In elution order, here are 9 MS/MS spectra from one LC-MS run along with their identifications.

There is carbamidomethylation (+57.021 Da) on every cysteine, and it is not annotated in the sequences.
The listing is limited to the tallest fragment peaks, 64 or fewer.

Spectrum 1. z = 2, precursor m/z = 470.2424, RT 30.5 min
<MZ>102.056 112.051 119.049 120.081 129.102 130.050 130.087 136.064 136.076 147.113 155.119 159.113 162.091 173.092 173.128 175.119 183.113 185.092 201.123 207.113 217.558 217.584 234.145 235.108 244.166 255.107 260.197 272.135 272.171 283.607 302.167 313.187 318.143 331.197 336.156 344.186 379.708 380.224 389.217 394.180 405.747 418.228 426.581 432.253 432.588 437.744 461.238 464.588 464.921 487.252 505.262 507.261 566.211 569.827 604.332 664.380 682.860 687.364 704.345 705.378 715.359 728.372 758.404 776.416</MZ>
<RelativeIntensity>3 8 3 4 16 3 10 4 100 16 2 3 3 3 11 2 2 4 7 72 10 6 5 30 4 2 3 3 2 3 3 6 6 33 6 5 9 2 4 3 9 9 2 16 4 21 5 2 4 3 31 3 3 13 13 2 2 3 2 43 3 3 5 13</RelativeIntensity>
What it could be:
1. YATVSSPSK: 0.99
Ion assignments:
136.076 imm Y
207.113 a2
705.378 y7
331.197 y3
505.262 y5
235.108 b2
129.102 y1-H2O
147.113 y1
776.416 y8
604.332 y6
173.128 internal-TV-CO
130.087 y1-NH3
379.708 y8-H2O^2
418.228 y4
201.123 internal-TV
318.143 b3-H2O
313.187 y3-H2O
336.156 b3
344.186 y7-H2O^2
234.145 y2
461.238 prec-H2O^2
758.404 y8-H2O
185.092 internal-SP
173.092 internal-AT
687.364 y7-H2O
487.252 y5-H2O
183.113 internal-TV-H2O

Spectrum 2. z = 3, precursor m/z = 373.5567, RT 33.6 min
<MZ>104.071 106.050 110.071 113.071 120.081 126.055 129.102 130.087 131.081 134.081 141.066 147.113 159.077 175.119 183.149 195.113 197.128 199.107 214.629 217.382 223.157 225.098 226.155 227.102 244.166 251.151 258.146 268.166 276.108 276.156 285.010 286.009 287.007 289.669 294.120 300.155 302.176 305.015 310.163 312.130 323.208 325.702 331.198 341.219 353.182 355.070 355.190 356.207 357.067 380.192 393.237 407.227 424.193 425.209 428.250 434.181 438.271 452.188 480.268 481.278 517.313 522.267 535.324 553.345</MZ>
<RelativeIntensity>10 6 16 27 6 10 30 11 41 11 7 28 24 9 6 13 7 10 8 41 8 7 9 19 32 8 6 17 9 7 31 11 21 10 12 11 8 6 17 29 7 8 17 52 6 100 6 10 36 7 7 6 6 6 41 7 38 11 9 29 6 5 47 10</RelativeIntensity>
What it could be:
1. KPPTGPLPPSK: 0.99
Ion assignments:
428.250 y4
129.102 y1-H2O
481.278 b5
147.113 y1
331.198 y3
130.087 y1-NH3
289.669 b6^2
226.155 b2
214.629 y4^2
323.208 b3
407.227 b4-NH3

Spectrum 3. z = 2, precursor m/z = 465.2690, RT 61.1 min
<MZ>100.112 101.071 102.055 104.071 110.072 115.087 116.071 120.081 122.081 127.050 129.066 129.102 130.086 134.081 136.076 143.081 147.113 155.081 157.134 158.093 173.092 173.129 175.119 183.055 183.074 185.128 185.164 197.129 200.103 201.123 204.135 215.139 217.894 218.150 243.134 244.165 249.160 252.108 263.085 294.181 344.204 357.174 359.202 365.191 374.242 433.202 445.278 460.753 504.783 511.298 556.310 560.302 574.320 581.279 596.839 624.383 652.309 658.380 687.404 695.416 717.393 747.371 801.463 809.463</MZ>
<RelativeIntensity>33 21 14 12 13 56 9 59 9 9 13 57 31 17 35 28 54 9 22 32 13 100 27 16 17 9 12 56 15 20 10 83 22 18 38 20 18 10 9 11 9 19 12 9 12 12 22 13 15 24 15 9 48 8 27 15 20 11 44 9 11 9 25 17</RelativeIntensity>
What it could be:
1. EIIENLAK: 0.98
Ion assignments:
215.139 a2
129.102 y1-H2O
147.113 y1
574.320 y5
687.404 y6
243.134 b2
130.086 y1-NH3
445.278 y4
201.123 y2-NH3
218.150 y2
556.310 y5-H2O
102.055 a1
344.204 y6^2
Probable co-eluting peptide: AALEAQNALHNIK (3+), giving b2 143.081, y3 374.242, y4 511.298, y5 624.383, y6 695.416, y7 809.463

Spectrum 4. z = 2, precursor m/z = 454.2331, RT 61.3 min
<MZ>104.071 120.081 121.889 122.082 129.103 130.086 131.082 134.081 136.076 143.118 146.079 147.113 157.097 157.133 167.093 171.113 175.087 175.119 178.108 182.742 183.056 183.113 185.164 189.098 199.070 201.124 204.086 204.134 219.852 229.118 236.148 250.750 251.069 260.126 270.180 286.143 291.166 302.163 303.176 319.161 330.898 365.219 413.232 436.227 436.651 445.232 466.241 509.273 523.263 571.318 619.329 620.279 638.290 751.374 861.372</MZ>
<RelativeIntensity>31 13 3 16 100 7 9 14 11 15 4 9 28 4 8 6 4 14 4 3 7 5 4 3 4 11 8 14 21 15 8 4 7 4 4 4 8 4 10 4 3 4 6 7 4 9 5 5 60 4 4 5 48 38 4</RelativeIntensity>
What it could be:
1. GVLDGYGAR: 0.99
Ion assignments:
129.103 a2
523.263 y5
638.290 y6
751.374 y7
157.097 b2
229.118 internal-LD
175.119 y1
201.124 internal-LD-CO
136.076 imm Y
303.176 y3
445.232 prec-H2O^2
466.241 y4
620.279 y6-H2O
270.180 b3

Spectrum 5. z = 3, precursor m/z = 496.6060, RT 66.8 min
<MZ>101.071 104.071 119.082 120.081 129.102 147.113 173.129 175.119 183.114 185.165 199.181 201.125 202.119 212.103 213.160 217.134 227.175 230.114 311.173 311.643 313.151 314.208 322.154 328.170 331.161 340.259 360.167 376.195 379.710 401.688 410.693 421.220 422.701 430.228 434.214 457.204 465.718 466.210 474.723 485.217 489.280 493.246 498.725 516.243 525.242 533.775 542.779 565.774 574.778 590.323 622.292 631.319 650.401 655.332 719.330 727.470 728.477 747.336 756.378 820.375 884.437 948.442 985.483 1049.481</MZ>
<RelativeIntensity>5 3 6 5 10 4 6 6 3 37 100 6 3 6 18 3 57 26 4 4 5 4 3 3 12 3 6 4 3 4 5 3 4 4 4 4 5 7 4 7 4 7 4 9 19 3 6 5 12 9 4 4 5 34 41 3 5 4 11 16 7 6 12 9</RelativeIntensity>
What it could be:
1. ILIVTQTPHYM[+15.9949]R: 0.99
Ion assignments:
199.181 a2
227.175 b2
719.330 y5
185.165 internal-IV-CO
655.332 y5-CH4SO
230.114 internal-TQ
525.242 y8^2
213.160 internal-IV
820.375 y6
985.483 y8-CH4SO
574.778 y9^2
331.161 internal-TQT
756.378 y6-CH4SO
1049.481 y8
516.243 y8-H2O^2
466.210 y7-NH3^2
884.437 y7-CH4SO
493.246 y8-CH4SO^2
485.217 y3
360.167 y5^2
175.119 y1
542.779 y9-CH4SO^2
201.125 internal-VT
948.442 y7
173.129 internal-VT-CO
212.103 internal-TQ-H2O
101.071 imm Q
410.693 y6^2
313.151 internal-TQT-H2O
465.718 y7-H2O^2
565.774 y9-H2O^2
401.688 y6-H2O^2
311.643 y4^2
631.319 y10^2
314.208 internal-IVT
474.723 y7^2
430.228 internal-VTQT
328.170 y5-CH4SO^2
183.114 internal-VT-H2O
322.154 y2
340.259 b3
421.220 y3-CH4SO
202.119 internal-TQ-CO

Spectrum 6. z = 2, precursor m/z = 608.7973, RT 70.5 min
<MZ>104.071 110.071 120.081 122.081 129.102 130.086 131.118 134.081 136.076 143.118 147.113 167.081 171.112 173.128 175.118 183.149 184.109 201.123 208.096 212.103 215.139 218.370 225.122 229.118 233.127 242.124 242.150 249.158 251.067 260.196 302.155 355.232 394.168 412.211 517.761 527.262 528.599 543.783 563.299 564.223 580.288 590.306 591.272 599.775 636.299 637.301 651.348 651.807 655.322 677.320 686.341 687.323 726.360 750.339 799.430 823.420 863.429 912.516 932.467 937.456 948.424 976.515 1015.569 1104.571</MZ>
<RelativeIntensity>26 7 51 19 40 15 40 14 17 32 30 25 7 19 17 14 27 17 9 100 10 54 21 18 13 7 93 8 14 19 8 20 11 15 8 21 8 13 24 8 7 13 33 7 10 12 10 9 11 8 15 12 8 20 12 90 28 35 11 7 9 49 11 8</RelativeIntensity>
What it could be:
1. [-17.0265]-QAPNPYSSEIK: 0.99
Ion assignments:
823.420 y7
129.102 y1-H2O
147.113 y1
563.299 y5
260.196 y2
136.076 imm Y
130.086 y1-NH3
412.211 y7^2
394.168 b4
517.761 y9^2
726.360 y6
937.456 y8

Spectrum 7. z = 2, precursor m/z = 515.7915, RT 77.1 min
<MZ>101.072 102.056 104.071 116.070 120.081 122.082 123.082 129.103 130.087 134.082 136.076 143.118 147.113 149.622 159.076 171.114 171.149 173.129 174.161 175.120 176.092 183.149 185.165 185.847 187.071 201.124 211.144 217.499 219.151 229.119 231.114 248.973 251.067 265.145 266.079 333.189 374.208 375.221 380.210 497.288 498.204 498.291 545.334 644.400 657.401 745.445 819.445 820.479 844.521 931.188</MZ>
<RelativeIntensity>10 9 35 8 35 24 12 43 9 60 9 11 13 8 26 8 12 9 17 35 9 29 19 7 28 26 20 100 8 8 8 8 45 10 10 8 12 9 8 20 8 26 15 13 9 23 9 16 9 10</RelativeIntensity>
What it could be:
1. DAVTVGLLDK: 0.99
Ion assignments:
129.103 y1-H2O
187.071 b2
159.076 a2
745.445 y7
545.334 y5
147.113 y1
644.400 y6
844.521 y8
130.087 y1-NH3
375.221 y3

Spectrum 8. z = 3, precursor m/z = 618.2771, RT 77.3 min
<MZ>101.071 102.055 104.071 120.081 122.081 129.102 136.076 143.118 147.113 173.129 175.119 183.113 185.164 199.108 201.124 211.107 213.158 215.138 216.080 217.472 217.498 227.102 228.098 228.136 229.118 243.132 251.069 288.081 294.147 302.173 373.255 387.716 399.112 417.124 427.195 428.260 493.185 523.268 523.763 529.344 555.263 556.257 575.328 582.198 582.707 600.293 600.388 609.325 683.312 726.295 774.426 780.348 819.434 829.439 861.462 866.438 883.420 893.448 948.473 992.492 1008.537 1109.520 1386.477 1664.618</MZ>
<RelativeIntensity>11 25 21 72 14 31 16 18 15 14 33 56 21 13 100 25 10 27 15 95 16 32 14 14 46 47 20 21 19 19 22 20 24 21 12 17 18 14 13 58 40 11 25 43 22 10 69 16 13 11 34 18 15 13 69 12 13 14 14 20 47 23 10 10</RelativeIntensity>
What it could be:
1. EVEGDDVPESIM[+15.9949]LEM[+15.9949]K: 0.90
Ion assignments:
201.124 a2
229.118 b2
555.263 y9^2
129.102 y1-H2O
211.107 b2-H2O
102.055 a1
1109.520 y9
294.147 y2
147.113 y1
523.268 y9-CH4SO^2
948.473 y8-CH4SO
683.312 y5
883.420 y7
726.295 b7-H2O

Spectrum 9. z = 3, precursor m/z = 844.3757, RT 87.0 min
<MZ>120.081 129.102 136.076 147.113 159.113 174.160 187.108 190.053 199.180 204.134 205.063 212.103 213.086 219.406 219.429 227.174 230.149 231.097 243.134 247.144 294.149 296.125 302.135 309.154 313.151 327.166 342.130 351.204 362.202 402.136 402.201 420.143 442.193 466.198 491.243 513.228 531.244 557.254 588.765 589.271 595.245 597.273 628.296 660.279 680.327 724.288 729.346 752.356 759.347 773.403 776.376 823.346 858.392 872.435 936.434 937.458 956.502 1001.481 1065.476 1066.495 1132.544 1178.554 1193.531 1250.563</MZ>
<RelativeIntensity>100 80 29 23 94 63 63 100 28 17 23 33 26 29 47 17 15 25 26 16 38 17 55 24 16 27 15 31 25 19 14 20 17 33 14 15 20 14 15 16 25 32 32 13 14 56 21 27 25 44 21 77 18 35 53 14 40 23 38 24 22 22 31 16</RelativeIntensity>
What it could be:
1. SVDPTQTEYQGM[+15.9949]IEIVEEGDM[+15.9949]K: 0.99
Ion assignments:
159.113 a2
129.102 y1-H2O
823.346 y7
187.108 b2
724.288 y6
302.135 b3
936.434 y8
294.149 y2
1065.476 y9
872.435 y8-CH4SO
466.198 y4
628.296 b6
136.076 imm Y
327.166 internal-PTQ
595.245 y5
309.154 internal-PTQ-H2O
147.113 y1
1001.481 y9-CH4SO
1178.554 y10
729.346 b7
531.244 y5-CH4SO
858.392 b8
442.193 internal-DPTQ
230.149 y2-CH4SO
557.254 internal-PTQTE
402.201 y4-CH4SO

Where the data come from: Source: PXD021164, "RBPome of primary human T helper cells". The specimen is from Homo sapiens. The study maps RNA-binding proteins (the RBPome) of primary T helper cells by UV crosslinking followed by oligo-dT RNA interactome capture and orthogonal organic phase separation. This human RNA interactome capture subset compares UV-crosslinked with non-crosslinked CD4+ T cell blasts cultured under TH0 conditions from separate donors, plus one induced regulatory T cell sample. Conditions of this sample: material: induced regulatory CD4+ T cells; treatment: UV crosslinking; extract: oligo-dT RNA interactome capture eluate, RNase treated. The peptides result from digestion with trypsin. Run on Q Exactive HF, fragmented with HCD.